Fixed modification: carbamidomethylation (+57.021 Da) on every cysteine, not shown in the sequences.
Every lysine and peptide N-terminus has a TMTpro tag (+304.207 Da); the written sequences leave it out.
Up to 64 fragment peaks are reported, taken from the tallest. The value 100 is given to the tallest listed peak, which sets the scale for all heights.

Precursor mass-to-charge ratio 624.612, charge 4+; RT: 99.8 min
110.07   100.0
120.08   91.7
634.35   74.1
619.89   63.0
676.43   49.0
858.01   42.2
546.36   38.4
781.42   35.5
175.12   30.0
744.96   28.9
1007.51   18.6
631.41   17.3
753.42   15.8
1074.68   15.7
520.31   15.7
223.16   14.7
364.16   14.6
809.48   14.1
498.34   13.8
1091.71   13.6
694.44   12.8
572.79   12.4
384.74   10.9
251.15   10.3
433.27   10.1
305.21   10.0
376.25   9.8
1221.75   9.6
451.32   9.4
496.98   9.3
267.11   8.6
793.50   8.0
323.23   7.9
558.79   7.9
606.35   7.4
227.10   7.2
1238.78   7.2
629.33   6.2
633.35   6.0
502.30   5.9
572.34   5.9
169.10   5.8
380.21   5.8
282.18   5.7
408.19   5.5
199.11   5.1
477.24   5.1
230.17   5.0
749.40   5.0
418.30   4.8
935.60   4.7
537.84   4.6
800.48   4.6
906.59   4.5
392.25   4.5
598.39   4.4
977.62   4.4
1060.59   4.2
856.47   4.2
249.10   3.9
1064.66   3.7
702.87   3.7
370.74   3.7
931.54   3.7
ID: AGSNFPEHIFPALVGRPIIR
Estimated probability: 99%
Modifications: only the fixed ones; Elemental formula: C110[13C]7H184N30[15N]2O28; Calculated monoisotopic mass: 2494.4133 Da; Taxon: Homo sapiens; Measured neutral mass: 2494.419 Da; Specificity: one end was not made by the enzyme
Annotation:
imm H: 110.07
imm F: 120.08
internal PA: 169.10
y1: 175.12
internal PE-CO: 199.11
internal HI-CO: 223.16
internal PE: 227.10
internal EH-H2O: 249.10
internal HI: 251.15
internal EH: 267.11
internal PAL: 282.18
intact tag: 305.21
internal PEH: 364.16
b1: 376.25
b2: 433.27
internal PEHI: 477.24
y13^3+: 496.98
y4: 498.34
b3-H2O: 502.30
b3: 520.31
y10-NH3^2+: 537.84
y10^2+: 546.36
y15^3+: 572.34
b8^2+: 572.79
a4: 606.35
y11^2+: 619.89
b9^2+: 629.33
b4: 634.35
y12^2+: 676.43
y6-NH3: 694.44
b10^2+: 702.87
y13^2+: 744.96
a5: 753.42
b5: 781.42
y7-NH3: 793.50
y14-H2O^2+: 800.48
y14^2+: 809.48
y15^2+: 858.01
y8-NH3: 906.59
y16^2+: 931.54
y9-NH3: 977.62
b7: 1007.51
y19^2+: 1060.59
y10-NH3: 1074.68
y10: 1091.71
y11-NH3: 1221.75
y11: 1238.78

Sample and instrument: Sample details: organism: Homo sapiens; influenza A virus; strain: A549; material: cells; fraction: F13. The protein sample was treated with trypsin for digestion. How were the ions fragmented? By HCD.